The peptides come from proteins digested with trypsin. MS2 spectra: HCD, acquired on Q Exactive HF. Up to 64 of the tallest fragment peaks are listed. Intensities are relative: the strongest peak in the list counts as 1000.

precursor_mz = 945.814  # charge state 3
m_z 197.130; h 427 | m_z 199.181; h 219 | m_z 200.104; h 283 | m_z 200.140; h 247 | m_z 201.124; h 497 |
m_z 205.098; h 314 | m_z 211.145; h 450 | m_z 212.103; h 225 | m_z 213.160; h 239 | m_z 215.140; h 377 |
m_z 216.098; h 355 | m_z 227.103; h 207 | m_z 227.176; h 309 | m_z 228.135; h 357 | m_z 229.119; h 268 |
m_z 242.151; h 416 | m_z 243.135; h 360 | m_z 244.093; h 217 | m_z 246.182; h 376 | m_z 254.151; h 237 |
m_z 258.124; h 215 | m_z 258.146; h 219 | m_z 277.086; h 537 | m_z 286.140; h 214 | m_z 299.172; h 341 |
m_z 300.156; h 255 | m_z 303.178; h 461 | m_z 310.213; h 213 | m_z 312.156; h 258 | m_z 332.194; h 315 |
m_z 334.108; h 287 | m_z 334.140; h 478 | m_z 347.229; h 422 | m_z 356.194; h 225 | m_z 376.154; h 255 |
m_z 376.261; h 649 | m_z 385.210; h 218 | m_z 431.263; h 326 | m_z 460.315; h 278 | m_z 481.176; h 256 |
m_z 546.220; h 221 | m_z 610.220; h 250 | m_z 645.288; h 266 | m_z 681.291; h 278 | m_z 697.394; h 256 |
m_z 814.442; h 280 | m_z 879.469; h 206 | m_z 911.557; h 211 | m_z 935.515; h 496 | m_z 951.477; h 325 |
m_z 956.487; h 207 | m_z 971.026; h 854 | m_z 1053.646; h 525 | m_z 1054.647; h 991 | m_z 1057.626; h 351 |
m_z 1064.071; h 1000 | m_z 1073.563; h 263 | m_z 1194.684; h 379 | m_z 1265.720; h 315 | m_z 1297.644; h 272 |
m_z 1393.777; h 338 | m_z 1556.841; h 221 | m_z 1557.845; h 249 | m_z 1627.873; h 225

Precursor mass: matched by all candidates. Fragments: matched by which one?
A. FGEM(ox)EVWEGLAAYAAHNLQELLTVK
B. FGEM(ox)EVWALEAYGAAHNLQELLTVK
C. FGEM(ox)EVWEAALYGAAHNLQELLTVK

Selected: B, FGEM(ox)EVWALEAYGAAHNLQELLTVK.

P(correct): 0.99
Peaks accounted for: y2 (246.182), y3 (347.229), y4 (460.315), y9 (1057.626), y10 (1194.684), y11 (1265.720), y13 (1393.777), y13++ (697.394), y14 (1556.841), y15 (1627.873), y15++ (814.442), y17++ (935.515), y18++ (971.026), y19++ (1064.071), b2 (205.098), b3 (334.140), b4 (481.176), b5 (610.220), b5-CH4SO (546.220), b6-CH4SO (645.288), internal GAA (200.104), internal GEM(ox) (334.108), internal NLQ (356.194), internal M(ox)EV (376.154), internal ALEA (385.210), y14 13C (1557.845)